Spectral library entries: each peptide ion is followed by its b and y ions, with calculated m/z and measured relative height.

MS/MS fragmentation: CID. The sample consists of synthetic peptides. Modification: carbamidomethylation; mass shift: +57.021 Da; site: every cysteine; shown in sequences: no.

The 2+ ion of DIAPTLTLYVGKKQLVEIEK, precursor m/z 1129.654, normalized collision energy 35
- 389.239  4.5 y3
- 397.208  0.8 b4
- 498.256  1.4 b5
- 518.282  9.3 y4
- 611.340  2.6 b6
- 617.350  6.1 y5
- 712.388  4.7 b7
- 717.422  1.0 y12++
- 730.435  5.7 y6
- 773.964  1.8 y13++
- 821.482  3.2 b15++
- 824.488  5.2 y14++
- 825.472  5.9 b8
- 858.493  8.2 y7
- 871.017  3.1 b16++
- 881.030  2.6 y15++
- 931.554  2.2 y16++
- 935.538  5.6 b17++
- 980.080  100.0 y17++
- 986.588  17.4 y8
- 988.535  9.1 b9
- 992.080  8.9 b18++
- 1015.598  34.9 y18++
- 1056.601  14.7 b19++
- 1072.141  44.1 y19++
- 1087.603  6.8 b10
- 1114.683  4.8 y9
- 1144.625  2.3 b11
- 1171.704  40.6 y10
- 1270.773  22.8 y11
- 1272.720  6.1 b12
- 1400.815  9.4 b13
- 1433.836  27.3 y12
- 1528.873  4.0 b14
- 1546.920  13.8 y13
- 1641.957  4.9 b15
- 1647.968  15.9 y14
- 1741.026  10.2 b16
- 1761.052  1.6 y15
- 1862.100  0.6 y16
- 1870.068  4.4 b17
- 1959.152  2.5 y17
- 1983.152  1.2 b18

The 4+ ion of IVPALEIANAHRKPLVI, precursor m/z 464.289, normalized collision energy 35
- 132.102  0.1 y1
- 213.160  4.8 b2
- 231.170  0.1 y2
- 242.506  0.1 y6+++
- 285.205  0.1 y5++
- 288.192  0.1 y7+++
- 310.213  0.1 b3
- 344.254  0.1 y3
- 363.255  0.1 y6++
- 373.565  0.1 y10+++
- 381.250  0.4 b4
- 411.259  7.6 y11+++
- 429.251  0.1 b12+++
- 431.785  0.3 y7++
- 441.307  0.2 y4
- 454.273  0.4 y12+++
- 467.303  0.1 y8++
- 471.949  0.1 b13+++
- 494.334  0.8 b5
- 504.300  1.3 b14+++
- 515.647  0.1 y14+++
- 524.325  0.9 y9++
- 541.995  1.3 b15+++
- 547.998  100.0 y15+++
- 559.843  3.3 y10++
- 565.322  0.1 b11++
- 569.402  0.2 y5
- 581.021  2.1 y16+++
- 616.385  2.5 y11++
- 623.376  1.1 b6
- 643.372  0.1 b12++
- 680.907  0.7 y12++
- 707.420  0.1 b13++
- 725.503  0.1 y6
- 736.460  0.1 b7
- 737.449  0.5 y13++
- 755.946  0.9 b14++
- 807.497  0.1 b8
- 812.488  0.1 b15++
- 821.494  0.1 y15++
- 921.540  0.1 b9

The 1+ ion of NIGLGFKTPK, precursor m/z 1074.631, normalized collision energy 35
- 398.240  1.6 b4
- 455.261  5.6 b5
- 473.308  1.6 y4
- 602.330  12.7 b6
- 620.377  2.1 y5
- 677.398  5.1 y6
- 730.425  15.7 b7
- 790.482  2.3 y7
- 831.472  100.0 b8
- 847.504  18.9 y8
- 928.525  6.1 b9
- 960.588  5.2 y9

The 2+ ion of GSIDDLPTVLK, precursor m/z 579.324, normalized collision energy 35
- 258.145  4.5 b3
- 260.197  15.2 y2
- 279.186  0.2 y5++
- 359.265  2.7 y3
- 373.172  15.8 b4
- 393.242  0.3 y7++
- 450.755  0.3 y8++
- 460.313  3.9 y4
- 488.199  12.8 b5
- 507.298  63.4 y9++
- 550.814  3.2 y10++
- 557.366  100.0 y5
- 601.283  32.5 b6
- 670.450  26.1 y6
- 698.336  1.2 b7
- 785.477  38.2 y7
- 799.383  2.5 b8
- 898.452  19.1 b9
- 900.504  85.1 y8
- 1011.536  15.0 b10
- 1013.588  4.5 y9